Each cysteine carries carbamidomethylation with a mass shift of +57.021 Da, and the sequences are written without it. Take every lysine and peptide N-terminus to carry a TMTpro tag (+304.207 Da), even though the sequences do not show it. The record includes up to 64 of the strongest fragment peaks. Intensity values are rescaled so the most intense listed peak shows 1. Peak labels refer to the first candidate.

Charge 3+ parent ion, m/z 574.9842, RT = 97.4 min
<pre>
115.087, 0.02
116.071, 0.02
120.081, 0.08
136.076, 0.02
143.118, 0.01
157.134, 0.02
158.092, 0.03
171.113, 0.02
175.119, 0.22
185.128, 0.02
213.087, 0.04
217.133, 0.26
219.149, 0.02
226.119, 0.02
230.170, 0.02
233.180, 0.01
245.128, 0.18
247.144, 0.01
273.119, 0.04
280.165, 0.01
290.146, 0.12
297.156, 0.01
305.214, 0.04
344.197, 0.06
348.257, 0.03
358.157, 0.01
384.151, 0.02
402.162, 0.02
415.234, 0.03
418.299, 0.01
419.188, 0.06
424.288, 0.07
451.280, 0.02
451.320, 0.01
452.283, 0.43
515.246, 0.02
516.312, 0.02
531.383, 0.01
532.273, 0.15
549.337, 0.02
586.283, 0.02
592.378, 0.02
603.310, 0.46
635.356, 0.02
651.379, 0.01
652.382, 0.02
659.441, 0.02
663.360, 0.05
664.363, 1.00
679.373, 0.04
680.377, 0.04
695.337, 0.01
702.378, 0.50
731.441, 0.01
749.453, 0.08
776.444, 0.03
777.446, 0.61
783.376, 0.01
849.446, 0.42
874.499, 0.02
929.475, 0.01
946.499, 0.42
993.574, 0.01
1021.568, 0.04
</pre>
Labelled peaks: y1 (175.119) | y2 (290.146) | y3 (419.188) | y4 (532.273) | y5 (603.310) | y6 (702.378) | y7 (849.446) | y8 (946.499) | b1 (452.283) | b2 (549.337) | b3 (664.363) | b4 (777.446) | b5 (874.499) | b6 (1021.568) | y1-17 (158.092) | y2-17 (273.119) | y3-17 (402.162) | y4-17 (515.246) | y5-17 (586.283) | y8-17 (929.475) | a1 (424.288) | a4 (749.453) | a6 (993.574) | internal VA-28 (143.118) | internal AL-28 (157.134) | internal VA (171.113) | internal AL (185.128) | internal PD (213.087) | internal PF-28 (217.133) | internal FV-28 (219.149) | internal PF (245.128) | internal FV (247.144) | internal PFV (344.197) | internal PFVA (415.234) | immonium F (120.081) | cleaved tag (305.214)
Top candidate: FPDLPFVALEDR
Posterior probability: 0.99
Formula: C75[13C]7H124N16[15N]2O22
Monoisotopic mass: 1721.9313 Da
Bonds covered: 11 of 11
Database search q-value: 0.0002
Observed mass: 1721.931 Da
Order taken from the database: none

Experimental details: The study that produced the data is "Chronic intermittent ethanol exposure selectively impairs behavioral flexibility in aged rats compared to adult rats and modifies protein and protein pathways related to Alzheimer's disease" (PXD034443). Species of origin: Rattus norvegicus. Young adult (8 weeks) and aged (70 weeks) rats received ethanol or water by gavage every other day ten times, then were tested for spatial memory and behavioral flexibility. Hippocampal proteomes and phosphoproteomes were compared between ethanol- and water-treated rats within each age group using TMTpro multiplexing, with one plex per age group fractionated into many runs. Sample details: material: hippocampus; time: aged (70 weeks old at start); tmt mix: ethanol gavage and water gavage rats; fraction: 6. Proteolysis was carried out with trypsin. The measurements were made on Q Exactive HF.